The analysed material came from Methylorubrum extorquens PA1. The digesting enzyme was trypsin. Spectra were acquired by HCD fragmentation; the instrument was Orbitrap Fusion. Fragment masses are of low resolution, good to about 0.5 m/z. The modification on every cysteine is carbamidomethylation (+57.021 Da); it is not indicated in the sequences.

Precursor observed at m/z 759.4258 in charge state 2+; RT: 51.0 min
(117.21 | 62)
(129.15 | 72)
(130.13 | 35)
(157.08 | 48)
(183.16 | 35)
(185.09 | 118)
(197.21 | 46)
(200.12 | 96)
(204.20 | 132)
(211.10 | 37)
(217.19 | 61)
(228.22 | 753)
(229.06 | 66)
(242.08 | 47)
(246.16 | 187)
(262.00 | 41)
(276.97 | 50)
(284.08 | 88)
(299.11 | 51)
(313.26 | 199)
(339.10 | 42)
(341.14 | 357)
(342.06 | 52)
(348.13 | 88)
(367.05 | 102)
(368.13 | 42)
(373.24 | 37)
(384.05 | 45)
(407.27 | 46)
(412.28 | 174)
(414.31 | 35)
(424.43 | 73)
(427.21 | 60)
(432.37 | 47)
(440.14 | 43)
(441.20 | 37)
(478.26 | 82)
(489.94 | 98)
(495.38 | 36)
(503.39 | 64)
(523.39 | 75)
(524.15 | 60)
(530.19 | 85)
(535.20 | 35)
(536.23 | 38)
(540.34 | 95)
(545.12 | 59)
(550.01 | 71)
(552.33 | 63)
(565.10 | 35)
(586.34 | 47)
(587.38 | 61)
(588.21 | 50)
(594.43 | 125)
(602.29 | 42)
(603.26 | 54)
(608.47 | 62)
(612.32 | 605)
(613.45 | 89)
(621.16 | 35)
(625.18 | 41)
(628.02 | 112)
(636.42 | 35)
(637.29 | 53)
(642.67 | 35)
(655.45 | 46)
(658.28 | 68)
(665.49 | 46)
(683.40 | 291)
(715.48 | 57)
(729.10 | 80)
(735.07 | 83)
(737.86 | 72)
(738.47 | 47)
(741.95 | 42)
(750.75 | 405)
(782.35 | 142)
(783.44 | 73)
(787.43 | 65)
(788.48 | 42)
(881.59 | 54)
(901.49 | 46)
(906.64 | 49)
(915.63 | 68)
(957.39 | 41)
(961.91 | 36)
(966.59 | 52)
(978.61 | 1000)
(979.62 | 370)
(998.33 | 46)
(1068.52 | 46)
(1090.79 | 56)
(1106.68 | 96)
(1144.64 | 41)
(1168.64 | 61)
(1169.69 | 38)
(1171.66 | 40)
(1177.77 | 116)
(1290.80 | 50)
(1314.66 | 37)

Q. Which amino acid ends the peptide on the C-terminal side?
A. Residue: arginine (R).

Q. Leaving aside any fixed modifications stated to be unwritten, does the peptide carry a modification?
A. No reportable modification.

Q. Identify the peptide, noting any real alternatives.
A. VQIAQPVVAPPGDAR (0.99)

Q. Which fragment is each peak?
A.
ion	m/z
a2	200.12
b2-NH3	211.10
b2	228.22
y2	246.16
a3	313.26
b3	341.14
b4	412.28
y10++	489.94
b5-NH3	523.39
b5	540.34
y6	612.32
y6 M+1	613.45
y7	683.40
p-H2O++	750.75
y8	782.35
y8 M+1	783.44
y9	881.59
b9	906.64
y10	978.61
y10 M+1	979.62
y11	1106.68
y12	1177.77
y13	1290.80

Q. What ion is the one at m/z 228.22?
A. The m/z 228.22 peak is b2, meaning the first 2 residues (VQ), charge 1+.